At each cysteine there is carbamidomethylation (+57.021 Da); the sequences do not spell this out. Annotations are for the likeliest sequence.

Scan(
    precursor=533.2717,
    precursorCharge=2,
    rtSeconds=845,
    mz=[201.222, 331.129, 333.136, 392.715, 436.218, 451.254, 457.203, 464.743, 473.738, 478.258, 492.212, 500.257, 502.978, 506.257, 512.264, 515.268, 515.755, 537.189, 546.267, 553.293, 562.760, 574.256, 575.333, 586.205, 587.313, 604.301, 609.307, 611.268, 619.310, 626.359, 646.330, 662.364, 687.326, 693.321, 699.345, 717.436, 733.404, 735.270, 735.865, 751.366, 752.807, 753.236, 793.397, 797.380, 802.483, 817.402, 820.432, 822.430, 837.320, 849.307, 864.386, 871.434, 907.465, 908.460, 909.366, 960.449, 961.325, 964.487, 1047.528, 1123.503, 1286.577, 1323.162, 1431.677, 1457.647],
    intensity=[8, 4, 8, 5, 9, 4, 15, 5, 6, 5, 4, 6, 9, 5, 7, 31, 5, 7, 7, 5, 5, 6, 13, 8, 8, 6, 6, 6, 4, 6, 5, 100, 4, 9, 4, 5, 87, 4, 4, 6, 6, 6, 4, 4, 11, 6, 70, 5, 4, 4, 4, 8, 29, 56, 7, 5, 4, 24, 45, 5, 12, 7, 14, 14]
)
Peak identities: {"y9-H2O++": 473.738, "y4": 575.333, "y5": 662.364, "b8-H2O": 687.326, "y6": 733.404, "y7": 820.432, "y8": 907.465, "y9": 964.487}
ID: TGSSASTIWR - almost certain, 99%
PTMs: none
Mass error: +3.5 ppm
Intensity explained: 41%
Bond coverage: 6 of 9
Residues whose order the peaks leave open: T7-R10

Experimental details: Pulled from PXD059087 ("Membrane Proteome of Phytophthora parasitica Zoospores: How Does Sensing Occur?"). The biological source of the sample is Phytophthora nicotianae. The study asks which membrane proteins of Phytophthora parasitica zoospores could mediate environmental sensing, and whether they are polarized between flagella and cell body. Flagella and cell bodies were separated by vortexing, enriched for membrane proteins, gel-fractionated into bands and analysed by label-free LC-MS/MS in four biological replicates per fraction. Experimental condition: material: zoospore flagella membrane fraction; time: zoospore stage; medium: V8 liquid medium, then 2% water agar for 7 days, zoospores released in water; extract: membrane-enriched (Mem-PER), SDS-PAGE gel band in-gel tryptic digest. Protease for the digest: trypsin. MS instrument: timsTOF Pro.